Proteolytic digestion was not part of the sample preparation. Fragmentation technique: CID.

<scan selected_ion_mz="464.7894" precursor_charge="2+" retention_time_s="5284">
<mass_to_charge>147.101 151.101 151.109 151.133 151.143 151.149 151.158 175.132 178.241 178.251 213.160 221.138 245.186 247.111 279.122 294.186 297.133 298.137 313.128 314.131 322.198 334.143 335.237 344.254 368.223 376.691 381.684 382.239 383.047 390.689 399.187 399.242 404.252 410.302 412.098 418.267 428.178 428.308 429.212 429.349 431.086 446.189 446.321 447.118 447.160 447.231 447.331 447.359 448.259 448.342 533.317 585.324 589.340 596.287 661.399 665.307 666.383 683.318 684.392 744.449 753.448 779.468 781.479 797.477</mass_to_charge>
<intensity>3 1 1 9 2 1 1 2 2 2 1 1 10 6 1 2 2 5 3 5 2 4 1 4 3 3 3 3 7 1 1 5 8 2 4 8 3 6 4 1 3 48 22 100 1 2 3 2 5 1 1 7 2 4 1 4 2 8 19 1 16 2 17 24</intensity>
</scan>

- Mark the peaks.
  245.19 is y2 +LL; 344.25 is y3 +V; 744.45 is y7; 585.32 is b6; 684.39 is b7 +V; 797.48 is b8 +L; 666.38 is b7-H2O; 779.47 is b8-H2O

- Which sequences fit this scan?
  {"ALADTLVLL": 0.90}

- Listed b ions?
  b6, b7 and b8.

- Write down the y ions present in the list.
  y2, y3 and y7.

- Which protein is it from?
  Nociceptin receptor (OPRL1, P41146), residues 94 to 102.

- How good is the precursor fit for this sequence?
  We calculate m/z 464.7893, so the error is +0.2 ppm.